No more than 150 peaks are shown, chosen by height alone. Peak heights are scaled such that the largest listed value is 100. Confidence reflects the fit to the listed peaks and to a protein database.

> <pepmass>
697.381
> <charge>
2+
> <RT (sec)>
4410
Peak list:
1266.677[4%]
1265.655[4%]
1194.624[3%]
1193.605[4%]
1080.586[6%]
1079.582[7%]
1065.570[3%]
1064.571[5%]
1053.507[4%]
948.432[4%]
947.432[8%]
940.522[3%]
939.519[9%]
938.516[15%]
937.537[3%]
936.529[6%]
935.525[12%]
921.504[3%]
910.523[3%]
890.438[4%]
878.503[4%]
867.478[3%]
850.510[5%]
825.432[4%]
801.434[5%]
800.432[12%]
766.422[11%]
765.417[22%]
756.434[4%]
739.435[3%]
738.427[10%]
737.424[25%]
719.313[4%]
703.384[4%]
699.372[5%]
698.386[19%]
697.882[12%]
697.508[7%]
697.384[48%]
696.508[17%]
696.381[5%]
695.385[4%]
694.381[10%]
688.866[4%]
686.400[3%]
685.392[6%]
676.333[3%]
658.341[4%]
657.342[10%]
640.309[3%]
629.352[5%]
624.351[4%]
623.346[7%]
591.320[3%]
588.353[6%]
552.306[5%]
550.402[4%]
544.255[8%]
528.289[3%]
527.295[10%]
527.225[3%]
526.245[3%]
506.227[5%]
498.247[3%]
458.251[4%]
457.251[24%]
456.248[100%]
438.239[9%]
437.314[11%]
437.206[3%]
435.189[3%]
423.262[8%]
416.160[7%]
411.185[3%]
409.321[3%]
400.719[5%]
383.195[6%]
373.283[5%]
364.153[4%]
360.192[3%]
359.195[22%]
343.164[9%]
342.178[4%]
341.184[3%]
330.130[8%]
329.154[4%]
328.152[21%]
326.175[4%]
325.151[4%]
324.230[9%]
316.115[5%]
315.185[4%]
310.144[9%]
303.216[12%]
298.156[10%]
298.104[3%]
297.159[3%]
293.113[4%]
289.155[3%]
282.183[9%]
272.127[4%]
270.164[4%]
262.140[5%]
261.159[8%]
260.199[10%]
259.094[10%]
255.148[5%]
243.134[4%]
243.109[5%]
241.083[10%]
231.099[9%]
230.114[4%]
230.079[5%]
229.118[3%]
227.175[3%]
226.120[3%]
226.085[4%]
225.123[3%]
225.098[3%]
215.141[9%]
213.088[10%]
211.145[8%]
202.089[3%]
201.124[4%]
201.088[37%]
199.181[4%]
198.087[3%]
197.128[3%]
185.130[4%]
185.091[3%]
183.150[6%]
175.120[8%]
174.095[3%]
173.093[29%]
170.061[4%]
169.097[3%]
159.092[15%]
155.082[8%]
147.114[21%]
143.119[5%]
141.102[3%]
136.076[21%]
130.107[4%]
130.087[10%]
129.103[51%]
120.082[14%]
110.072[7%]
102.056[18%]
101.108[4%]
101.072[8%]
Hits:
- KWNDIPLAPPDK | 0.99
Mods: none
Calculated mass: 1392.7402 Da
Explained intensity: 45%
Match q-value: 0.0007
From protein: Aspartate transaminase (AAT1, A0A1D8PHC9)
Location: 29-40
Organism: Candida albicans
Specificity: one end was not made by the enzyme
Peak identities: 101.108 is a1, 129.103 is y1-H2O, 130.087 is y1-NH3, 130.107 is y1-H2O 13C, 147.114 is y1, 159.092 is imm. W, 262.140 is y2, 282.183 is internal-PLA, 298.156 is b2-NH3, 310.144 is internal-PPD, 315.185 is b2, 324.230 is internal-IPL, 326.175 is internal-DIP, 341.184 is y3-H2O, 343.164 is internal-NDI, 359.195 is y3, 416.160 is internal-WND, 438.239 is y4-H2O, 456.248 is y4, 457.251 is y4 13C, 458.251 is y4 13C2, 526.245 is b4-H2O, 527.225 is b4-NH3, 544.255 is b4, 591.320 is internal-PLAPPD, 623.346 is y6-NH3, 624.351 is y6-NH3 13C, 640.309 is b5-NH3, 657.342 is b5, 658.341 is b5 13C, 688.866 is prec-NH3++, 697.384 is prec++, 697.882 is prec++ 13C, 698.386 is prec++ 13C2, 737.424 is y7, 738.427 is y7 13C, 739.435 is y7 13C2, 850.510 is y8, 867.478 is b7, 910.523 is a8, 938.516 is b8, 939.519 is b8 13C, 940.522 is b8 13C2, 1079.582 is y10, 1080.586 is y10 13C, 1265.655 is y11

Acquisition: The analysed material came from Candida albicans. Digestion of the proteins employed trypsin. Fragmentation was carried out by HCD, with LTQ Orbitrap Elite as the instrument.